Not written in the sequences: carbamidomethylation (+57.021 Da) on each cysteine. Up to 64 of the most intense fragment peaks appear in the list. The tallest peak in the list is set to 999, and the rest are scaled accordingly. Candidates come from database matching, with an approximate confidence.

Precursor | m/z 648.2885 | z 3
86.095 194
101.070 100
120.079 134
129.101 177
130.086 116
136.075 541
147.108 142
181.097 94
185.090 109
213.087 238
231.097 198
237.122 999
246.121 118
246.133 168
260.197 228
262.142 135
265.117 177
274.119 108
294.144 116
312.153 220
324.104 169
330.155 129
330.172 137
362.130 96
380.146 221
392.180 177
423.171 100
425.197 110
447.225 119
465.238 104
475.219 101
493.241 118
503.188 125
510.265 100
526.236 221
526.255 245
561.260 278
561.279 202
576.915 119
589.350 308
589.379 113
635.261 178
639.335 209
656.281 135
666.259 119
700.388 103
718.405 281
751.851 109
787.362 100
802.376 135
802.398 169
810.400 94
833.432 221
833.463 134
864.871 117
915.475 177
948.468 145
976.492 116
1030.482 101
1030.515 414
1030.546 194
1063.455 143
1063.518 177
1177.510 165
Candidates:
  ETVYCLNDDDETEVLK (0.99)
Modifications: only the fixed ones
Elemental formula: C81H127N19O34S
Calculated mass: 1941.8514 Da
Intensity explained: 31%
Backbone bonds with an ion: 8 of 15
Taxon: Homo sapiens
Neutral mass: 1941.844 Da
Peak identities:
| m/z | ion |
|---|---|
| 86.095 | L/I immonium |
| 130.086 | y1-NH3 |
| 136.075 | Y immonium |
| 213.087 | b2-H2O |
| 231.097 | b2 |
| 260.197 | y2 |
| 312.153 | b3-H2O |
| 330.172 | b3 |
| 423.171 | int. VYC |
| 475.219 | b4-H2O |
| 589.350 | y5 |
| 635.261 | b5-H2O |
| 700.388 | y6-H2O |
| 718.405 | y6 |
| 833.432 | y7 |
| 948.468 | y8 |
| 1177.510 | y10 |

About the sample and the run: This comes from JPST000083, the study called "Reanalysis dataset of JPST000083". Organism(s): Homo sapiens. Deep proteome profiling of a human induced pluripotent stem cell line by single-shot LC-MS/MS on a two-meter monolithic silica C18 capillary column without prefractionation. there are no experimental groups. Recorded for this sample: strain: 414C2 induced pluripotent stem cell line; material: cells. The enzyme used for digestion was trypsin. The peptides were measured on TripleTOF 5600.